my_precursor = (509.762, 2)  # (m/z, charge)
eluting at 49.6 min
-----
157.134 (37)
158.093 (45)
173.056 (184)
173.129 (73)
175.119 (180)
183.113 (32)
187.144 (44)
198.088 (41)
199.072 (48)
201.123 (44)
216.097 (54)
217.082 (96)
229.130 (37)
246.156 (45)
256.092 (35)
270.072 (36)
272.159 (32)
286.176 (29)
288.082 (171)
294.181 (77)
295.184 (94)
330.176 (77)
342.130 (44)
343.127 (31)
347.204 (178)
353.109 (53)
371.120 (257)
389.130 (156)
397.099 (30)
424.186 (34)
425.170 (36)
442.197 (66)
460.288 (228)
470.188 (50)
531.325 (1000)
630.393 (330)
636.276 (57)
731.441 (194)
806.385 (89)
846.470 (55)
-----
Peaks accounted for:
y1-NH3+ 158.093
b2+ 173.056
internal TV-CO 173.129
y1+ 175.119
internal TV-H2O 183.113
internal DT-H2O 199.072
internal TV 201.123
internal DT 217.082
y2-NH3+ 229.130
y2+ 246.156
b3-H2O+ 270.072
internal TVA 272.159
internal AIT 286.176
b3+ 288.082
y3-NH3+ 330.176
y3+ 347.204
b4-H2O+ 371.120
b4+ 389.130
y4+ 460.288
b5-H2O+ 470.188
y5+ 531.325
y6+ 630.393
y7+ 731.441
y8+ 846.470
Match: DGDTVAITAR
Match probability: 99%
Runners-up: nothing close
Elemental formula: C41H71N13O17 | Calculated monoisotopic mass: 1017.5091 Da | Share of listed intensity explained: 81% | Cleavages seen: 8 of 9 | Protein match: Chaperone protein ClpB (clpB, Q5LND5) | Precursor neutral mass: 1017.509 Da | Order not fixed by the main ion series: D1-G2

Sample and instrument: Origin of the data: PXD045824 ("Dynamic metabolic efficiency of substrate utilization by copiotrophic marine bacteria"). Species listed for the study: Alteromonas macleodii and Ruegeria pomeroyi DSS-3. Conditions of this sample: strain: DSS-3; material: cells; medium: acetate. The digest was prepared with trypsin. Instrument of acquisition: Orbitrap Fusion.